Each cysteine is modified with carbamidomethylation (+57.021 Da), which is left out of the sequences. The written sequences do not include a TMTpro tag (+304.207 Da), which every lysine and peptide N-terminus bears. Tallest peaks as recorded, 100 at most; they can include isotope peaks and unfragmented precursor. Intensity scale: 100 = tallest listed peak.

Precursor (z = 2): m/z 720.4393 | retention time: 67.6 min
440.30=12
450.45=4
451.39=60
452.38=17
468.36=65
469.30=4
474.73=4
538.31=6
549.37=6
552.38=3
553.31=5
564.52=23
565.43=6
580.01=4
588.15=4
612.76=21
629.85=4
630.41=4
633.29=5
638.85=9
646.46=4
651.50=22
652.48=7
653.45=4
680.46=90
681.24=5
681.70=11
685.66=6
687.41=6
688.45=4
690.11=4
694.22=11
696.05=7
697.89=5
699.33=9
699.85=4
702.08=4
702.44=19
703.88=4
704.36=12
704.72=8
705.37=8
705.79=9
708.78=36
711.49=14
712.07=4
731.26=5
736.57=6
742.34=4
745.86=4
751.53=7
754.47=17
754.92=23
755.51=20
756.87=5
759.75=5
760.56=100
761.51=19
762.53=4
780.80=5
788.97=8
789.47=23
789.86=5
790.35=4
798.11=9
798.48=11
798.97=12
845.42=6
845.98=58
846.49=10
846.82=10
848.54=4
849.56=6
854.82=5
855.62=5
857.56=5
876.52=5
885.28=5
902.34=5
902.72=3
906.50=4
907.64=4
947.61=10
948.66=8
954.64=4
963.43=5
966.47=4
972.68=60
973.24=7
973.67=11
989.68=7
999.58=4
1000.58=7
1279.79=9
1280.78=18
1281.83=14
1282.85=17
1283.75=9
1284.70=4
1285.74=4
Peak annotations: 440.30 a1 | 451.39 y1 | 452.38 y1 isotope | 468.36 b1 | 469.30 b1 isotope | 564.52 y2 | 565.43 b2 | 646.46 y3-NH3 | 680.46 b3 | 711.49 parent-H2O++ | 760.56 y4 | 761.51 y4 isotope | 848.54 a5 | 857.56 y5-H2O | 876.52 b5 | 954.64 y6-H2O | 972.68 y6 | 989.68 b6
Best match: YPDPVIK (good, 90%)
Mods: only the fixed ones | Chemical formula: C56[13C]14H112N10[15N]4O17 | Precursor error: -2.8 ppm | Intensity explained: 41% | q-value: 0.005

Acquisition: Source species: Homo sapiens. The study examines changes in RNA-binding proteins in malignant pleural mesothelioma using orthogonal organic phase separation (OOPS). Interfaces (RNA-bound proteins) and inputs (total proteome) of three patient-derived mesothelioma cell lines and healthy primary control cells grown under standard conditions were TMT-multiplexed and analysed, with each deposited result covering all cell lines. Conditions of this sample: material: cultured cells; extract: OOPS interface (RNA-bound proteins); mixed conditions: mesothelioma patient-derived cell lines 7T, 8T, 13T and healthy primary control cells. Protease: trypsin. MS2 spectra: CID, acquired on Orbitrap Fusion Lumos. Expect fragment mass errors of up to 0.5 m/z.